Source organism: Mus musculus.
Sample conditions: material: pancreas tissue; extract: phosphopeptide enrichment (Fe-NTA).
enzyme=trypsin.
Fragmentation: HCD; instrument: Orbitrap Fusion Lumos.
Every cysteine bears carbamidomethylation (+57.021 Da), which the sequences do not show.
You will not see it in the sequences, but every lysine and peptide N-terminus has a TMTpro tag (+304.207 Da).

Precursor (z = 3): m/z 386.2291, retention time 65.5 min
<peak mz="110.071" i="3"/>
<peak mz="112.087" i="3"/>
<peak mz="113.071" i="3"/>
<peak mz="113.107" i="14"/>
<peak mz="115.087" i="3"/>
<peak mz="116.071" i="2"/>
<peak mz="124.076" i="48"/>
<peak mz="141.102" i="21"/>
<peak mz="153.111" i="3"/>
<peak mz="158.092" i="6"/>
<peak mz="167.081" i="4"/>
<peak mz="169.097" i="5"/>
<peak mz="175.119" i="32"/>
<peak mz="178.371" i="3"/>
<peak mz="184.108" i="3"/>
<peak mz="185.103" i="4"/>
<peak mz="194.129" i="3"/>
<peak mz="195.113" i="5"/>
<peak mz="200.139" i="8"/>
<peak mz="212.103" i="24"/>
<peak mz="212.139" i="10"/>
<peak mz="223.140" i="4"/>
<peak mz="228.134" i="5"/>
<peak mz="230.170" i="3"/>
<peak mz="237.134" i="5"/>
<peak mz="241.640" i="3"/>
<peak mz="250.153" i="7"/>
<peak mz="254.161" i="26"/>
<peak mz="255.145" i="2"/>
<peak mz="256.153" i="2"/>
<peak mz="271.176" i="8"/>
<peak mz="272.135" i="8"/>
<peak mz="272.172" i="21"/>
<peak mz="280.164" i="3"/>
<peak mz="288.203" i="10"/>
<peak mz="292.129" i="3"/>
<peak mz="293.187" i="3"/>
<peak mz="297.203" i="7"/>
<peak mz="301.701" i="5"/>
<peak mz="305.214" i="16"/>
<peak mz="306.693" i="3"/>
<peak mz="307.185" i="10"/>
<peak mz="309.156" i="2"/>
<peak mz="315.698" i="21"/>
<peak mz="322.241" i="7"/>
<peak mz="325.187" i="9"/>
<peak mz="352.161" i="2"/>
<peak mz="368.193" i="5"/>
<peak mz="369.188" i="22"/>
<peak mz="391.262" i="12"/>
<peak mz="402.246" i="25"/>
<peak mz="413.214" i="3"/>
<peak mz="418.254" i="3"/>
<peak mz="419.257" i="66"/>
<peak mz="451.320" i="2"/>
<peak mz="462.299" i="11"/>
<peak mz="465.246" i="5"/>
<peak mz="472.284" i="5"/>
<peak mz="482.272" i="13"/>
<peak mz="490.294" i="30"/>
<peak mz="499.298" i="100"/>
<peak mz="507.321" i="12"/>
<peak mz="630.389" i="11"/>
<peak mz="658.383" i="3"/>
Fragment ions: 175.119 [y1 +R], 288.203 [y2 +L], 402.246 [y3 +N], 499.298 [y4 +P], 250.153 [y4^2+], 419.257 [b1 +N], 490.294 [b2 +A], 658.383 [b4 +S[Dehydrated]V], 158.092 [y1-NH3], 271.176 [y2-NH3], 482.272 [y4-NH3], 241.640 [y4-NH3^2+], 472.284 [b2-H2O], 391.262 [a1], 462.299 [a2], 630.389 [a4], 141.102 [internal S[Dehydrated]V-CO], 169.097 [internal S[Dehydrated]V], 184.108 [internal PN-CO], 200.139 [internal NL-CO], 212.103 [internal PN], 228.134 [internal NL], 325.187 [internal PNL], 112.087 [imm R-NH3], 305.214 [intact tag]
Putative peptide: NAS[Dehydrated]VPNLR
Est. probability: 90%
Modifications: dehydration on S3 | Formula: C44[13C]7H86N14[15N]2O14 | Precursor mass error: -2.6 ppm | Matched intensity: 60% | From protein: Mitochondrial fission regulator 1-like (Mtfr1l, Q9CWE0) | Residues: 98-105 | Order not shown by the fragments: S3-V4